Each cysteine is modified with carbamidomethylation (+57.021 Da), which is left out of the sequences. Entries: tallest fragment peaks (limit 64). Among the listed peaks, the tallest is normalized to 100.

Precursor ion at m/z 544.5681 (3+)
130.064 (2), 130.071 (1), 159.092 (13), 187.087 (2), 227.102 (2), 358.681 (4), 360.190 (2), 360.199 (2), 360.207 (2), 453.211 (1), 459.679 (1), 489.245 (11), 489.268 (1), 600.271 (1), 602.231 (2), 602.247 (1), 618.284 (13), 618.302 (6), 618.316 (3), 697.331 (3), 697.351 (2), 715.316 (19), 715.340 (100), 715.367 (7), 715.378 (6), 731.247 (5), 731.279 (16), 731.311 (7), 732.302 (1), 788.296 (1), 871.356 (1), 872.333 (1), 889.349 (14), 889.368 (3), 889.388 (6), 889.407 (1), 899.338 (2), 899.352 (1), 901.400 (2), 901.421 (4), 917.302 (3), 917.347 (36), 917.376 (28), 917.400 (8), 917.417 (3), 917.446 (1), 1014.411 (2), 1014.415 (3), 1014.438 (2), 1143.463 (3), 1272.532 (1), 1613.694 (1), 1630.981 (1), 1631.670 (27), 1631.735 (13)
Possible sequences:
* MEHGFEWPEEGQR: very strong, 99%
Formula: C71H98N20O23S | Precursor error: -0.6 ppm | Intensity explained: 52%
Peak identities:
159.092,Imm-W
227.102,int(PE)
360.199,y3
489.245,y4
600.271,y5-H2O
602.247,b5
618.284,y5
697.331,y6-H2O
715.340,y6
731.279,b6
889.368,a7
899.352,b7-H2O
901.421,y7
917.347,b7
1014.415,b8
1143.463,b9

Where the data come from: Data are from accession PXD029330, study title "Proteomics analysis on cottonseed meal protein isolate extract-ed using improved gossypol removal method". The sample comes from Gossypium hirsutum. Alkaline protein extraction and acid precipitation, then 0.34 M phosphoric acid in 95% ethanol gossypol removal. Filter-based trypsin digestion. Nano-LC C18, 75 min gradient, TripleTOF 6600 data-dependent acquisition, top 30 precursors. Sample conditions: material: cottonseed meal protein isolate; treatment: gossypol removal (phosphoric acid in ethanol). Cleavage enzyme: trypsin. Analysis was carried out on TripleTOF 6600.